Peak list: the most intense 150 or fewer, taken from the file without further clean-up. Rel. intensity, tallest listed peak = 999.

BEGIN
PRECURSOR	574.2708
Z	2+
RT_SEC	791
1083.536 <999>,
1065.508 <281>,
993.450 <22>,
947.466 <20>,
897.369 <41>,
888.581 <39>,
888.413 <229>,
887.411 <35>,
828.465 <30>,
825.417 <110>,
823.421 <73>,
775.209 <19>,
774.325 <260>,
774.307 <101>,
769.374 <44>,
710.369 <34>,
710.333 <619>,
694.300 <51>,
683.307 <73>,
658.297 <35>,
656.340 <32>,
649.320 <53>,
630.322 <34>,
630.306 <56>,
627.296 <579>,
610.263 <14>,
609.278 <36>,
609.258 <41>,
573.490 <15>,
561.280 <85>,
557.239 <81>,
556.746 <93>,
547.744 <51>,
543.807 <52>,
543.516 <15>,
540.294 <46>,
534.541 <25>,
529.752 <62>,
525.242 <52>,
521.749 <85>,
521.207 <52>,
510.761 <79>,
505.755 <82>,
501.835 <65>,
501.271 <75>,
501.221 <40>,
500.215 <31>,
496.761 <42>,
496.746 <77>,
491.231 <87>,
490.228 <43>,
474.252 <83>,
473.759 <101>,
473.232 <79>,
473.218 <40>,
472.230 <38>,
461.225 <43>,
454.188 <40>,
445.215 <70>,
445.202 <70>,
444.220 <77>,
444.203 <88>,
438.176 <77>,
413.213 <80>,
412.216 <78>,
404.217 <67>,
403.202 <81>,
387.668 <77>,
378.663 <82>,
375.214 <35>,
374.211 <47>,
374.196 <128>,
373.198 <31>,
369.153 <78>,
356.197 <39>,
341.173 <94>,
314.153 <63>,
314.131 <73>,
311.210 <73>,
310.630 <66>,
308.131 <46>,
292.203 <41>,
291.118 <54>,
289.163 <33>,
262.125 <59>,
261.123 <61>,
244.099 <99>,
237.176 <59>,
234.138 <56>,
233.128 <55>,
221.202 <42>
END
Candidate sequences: {"M[+15.9949]LLM[+15.9949]HSNNR": "99%"}
PTMs: oxidation on M1 and oxidation on M4 | Mass error: -0.3 ppm | Bonds covered: 6 of 8 | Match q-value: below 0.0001 | Protein's organism: Caulobacter vibrioides | Precursor neutral mass: 1146.527 Da
Peak labels:
| m/z | ion |
|---|---|
| 710.333 | y6-CH4SO |
| 627.296 | y5 |
| 774.325 | y6 |
| 444.203 | y7++ |
| 378.663 | y6-H2O++ |
| 403.202 | y3 |
| 387.668 | y6++ |
| 314.153 | y5++ |
| 261.123 | b2 |
| 630.306 | a5 |
| 233.128 | a2 |
| 374.211 | b3 |
| 490.228 | y4 |
| 473.218 | y4-NH3 |
| 356.197 | b3-H2O |
| 472.230 | y4-H2O |
| 609.278 | y5-H2O |
| 658.297 | b5 |
| 887.411 | y7 |
| 289.163 | y2 |

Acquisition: Species sampled: Caulobacter vibrioides NA1000. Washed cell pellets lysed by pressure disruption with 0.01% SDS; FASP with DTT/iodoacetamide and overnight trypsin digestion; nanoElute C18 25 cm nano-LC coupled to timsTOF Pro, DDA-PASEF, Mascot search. Conditions of this sample: strain: NA1000; material: whole cells. Proteolytic enzyme: trypsin. Instrument used: timsTOF Pro.